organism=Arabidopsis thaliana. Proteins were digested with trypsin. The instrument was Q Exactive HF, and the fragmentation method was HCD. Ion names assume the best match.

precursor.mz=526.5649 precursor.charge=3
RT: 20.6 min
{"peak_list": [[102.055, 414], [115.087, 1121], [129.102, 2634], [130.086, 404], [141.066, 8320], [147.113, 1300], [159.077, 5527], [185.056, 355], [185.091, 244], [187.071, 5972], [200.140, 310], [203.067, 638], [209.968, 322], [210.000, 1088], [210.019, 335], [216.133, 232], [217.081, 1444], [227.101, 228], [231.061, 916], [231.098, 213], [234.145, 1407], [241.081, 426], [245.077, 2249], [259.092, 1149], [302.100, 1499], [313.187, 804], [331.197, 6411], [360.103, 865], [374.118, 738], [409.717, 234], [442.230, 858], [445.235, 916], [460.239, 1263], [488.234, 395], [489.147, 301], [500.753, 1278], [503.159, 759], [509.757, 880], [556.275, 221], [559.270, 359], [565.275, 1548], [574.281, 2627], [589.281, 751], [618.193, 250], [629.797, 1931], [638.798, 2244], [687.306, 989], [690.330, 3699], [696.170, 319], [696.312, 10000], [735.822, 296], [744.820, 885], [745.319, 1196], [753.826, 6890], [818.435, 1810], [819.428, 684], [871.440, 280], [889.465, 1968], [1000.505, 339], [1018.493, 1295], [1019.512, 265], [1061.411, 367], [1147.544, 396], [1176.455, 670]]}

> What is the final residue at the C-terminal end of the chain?
K (lysine).

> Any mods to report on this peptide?
Modifications to report: none.

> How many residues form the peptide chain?
14 amino acid residues.

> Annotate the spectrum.
102.06,imm. E
129.10,y1-H2O
130.09,y1-NH3
147.11,y1
159.08,a2
185.09,int. PS
187.07,b2
200.14,int. AK
203.07,int. DD-CO
216.13,y2-H2O
217.08,int. DE-CO
227.10,int. EP
231.06,int. DD
231.10,int. TE
234.15,y2
241.08,int. EE-H2O
245.08,int. DE
259.09,int. EE
302.10,b3
313.19,y3-H2O
331.20,y3
360.10,int. DDE
374.12,int. DEE
409.72,y7++
442.23,y4-H2O
445.24,y8++
460.24,y4
488.23,int. KTEE
489.15,int. DDEE
500.75,y9-H2O++
503.16,int. DEEE
509.76,y9++
565.28,y10-H2O++
574.28,y10++
589.28,y5
629.80,y11-H2O++
638.80,y11++
687.31,y12-H2O++
690.33,y6
696.31,y12++
744.82,y13-H2O++
745.32,y13-NH3++
753.83,y13++
818.44,y7
871.44,y8-H2O
889.47,y8
1000.51,y9-H2O
1018.49,y9
1147.54,y10

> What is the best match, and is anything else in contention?
ADDEEEAKTEEPSK
Reliability: 0.99
Next best: -

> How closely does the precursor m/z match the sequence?
The deviation from the calculated m/z of 526.5653 is -0.7 ppm.